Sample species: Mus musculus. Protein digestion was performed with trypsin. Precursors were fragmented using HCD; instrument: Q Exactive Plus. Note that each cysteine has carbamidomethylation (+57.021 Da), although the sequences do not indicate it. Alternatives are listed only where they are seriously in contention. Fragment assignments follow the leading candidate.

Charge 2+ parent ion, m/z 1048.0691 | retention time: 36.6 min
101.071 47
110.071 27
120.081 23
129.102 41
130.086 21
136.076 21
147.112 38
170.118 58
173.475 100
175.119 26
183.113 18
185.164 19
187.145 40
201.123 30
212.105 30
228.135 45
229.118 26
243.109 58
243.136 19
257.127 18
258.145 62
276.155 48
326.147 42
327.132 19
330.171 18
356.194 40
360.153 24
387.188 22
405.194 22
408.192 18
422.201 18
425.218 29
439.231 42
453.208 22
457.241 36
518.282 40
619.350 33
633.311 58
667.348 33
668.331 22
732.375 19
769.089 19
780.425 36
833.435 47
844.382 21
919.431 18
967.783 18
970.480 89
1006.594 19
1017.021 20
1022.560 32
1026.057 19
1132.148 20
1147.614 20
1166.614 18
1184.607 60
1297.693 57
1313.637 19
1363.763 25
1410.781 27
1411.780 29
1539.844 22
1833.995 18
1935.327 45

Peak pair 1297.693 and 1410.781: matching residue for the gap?
Gap 113.088: leucine or isoleucine (L/I), residue mass 113.084.

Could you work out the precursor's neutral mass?
2094.124 Da, which is the difference m/z − 1.00728 multiplied by 2.

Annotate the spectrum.
y8+ (970.480), y2-H2O+ (258.145), y9+ (1184.607), int(NQ) (243.109), y5+ (633.311), y10+ (1297.693), y2+ (276.155), y7+ (833.435), Q immonium (101.071), b2+ (228.135), b4-H2O+ (439.231), y1-H2O+ (129.102), b3+ (356.194), y4+ (518.282), y1+ (147.112), b7-H2O+ (780.425), b4+ (457.241), b6-H2O+ (667.348), int(TV) (201.123), y11+ iso1 (1411.780), y11+ (1410.781), H immonium (110.071), int(VE) (229.118), b11+ (1363.763), y3+ (405.194), y12+ (1539.844), y3-H2O+ (387.188), b6-NH3+ (668.331), int(HTVD) (453.208), y1-NH3+ (130.086), y6+ (732.375), y9-H2O+ (1166.614), int(TV-H2O) (183.113)

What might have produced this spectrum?
INQTVEILK[+86.0368]HTVDIEEK (90%)